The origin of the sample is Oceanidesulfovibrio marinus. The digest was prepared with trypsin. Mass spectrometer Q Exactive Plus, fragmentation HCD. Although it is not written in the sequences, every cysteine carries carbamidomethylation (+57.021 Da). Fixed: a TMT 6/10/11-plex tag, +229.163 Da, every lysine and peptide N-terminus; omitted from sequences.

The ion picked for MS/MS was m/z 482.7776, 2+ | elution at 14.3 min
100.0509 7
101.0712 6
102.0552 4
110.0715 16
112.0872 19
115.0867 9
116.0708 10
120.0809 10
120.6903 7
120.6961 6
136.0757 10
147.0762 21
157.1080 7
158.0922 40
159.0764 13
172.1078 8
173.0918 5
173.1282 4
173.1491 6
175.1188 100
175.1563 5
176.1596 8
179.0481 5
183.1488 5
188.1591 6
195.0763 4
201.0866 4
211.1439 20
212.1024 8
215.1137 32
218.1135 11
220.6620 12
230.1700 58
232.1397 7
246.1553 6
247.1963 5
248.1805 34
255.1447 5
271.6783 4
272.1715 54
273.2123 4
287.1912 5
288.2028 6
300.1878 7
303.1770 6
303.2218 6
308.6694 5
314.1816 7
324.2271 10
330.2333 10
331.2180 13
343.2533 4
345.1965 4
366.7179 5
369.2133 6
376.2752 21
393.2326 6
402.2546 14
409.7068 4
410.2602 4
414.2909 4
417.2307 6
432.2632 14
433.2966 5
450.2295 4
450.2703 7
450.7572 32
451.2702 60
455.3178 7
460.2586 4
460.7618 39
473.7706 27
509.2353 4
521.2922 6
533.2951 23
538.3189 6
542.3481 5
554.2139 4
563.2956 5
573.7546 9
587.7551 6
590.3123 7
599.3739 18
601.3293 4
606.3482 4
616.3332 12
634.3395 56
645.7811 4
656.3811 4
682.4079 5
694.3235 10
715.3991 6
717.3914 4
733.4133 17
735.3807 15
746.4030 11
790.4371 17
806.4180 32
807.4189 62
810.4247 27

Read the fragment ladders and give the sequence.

The neutral mass of the precursor (m/z 482.7776, 2+) is 963.541 Da.

y series, C-terminal residue first, counted from water plus a proton (19.018):
y1 175.1188: +156.1010 = R
y2 232.1397: +57.0209 = G
y 563.2956: +331.1559 = a gap that this step does not resolve
The last y ion falls 401.25 short of MH+, which corresponds to possibly A + T, after taking off the terminal +229.16

b series, reading in from the N-terminus, initial value a proton (1.007):
b1 331.2180: +330.2107 = T with the terminal +229.16
b2 402.2546: +71.0366 = A
b3 533.2951: +131.0405 = M
b4 634.3395: +101.0444 = T
b5 733.4133: +99.0738 = V
b6 790.4371: +57.0238 = G
Difference between MH+ less water and the last b ion: 156.10 = R

The peptide TAMTVGR is the match, with a theoretical mass of 963.537 Da.

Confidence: 0.98
Identified fragments:
m/z 175.1188: y1
m/z 230.1700: cleaved tag
m/z 634.3395: b4
m/z 158.0922: y1-NH3
m/z 215.1137: y2-NH3
m/z 473.7706: p-H2O²⁺
m/z 533.2951: b3
m/z 112.0872: imm(R-NH3)
m/z 790.4371: b6
m/z 733.4133: b5
m/z 402.2546: b2
m/z 331.2180: b1
m/z 616.3332: b4-H2O
m/z 232.1397: y2
m/z 157.1080: y1-H2O
m/z 314.1816: y3-NH3
m/z 303.2218: a1
m/z 715.3991: b5-H2O
m/z 563.2956: y5
m/z 308.6694: y6-H2O²⁺
m/z 606.3482: a4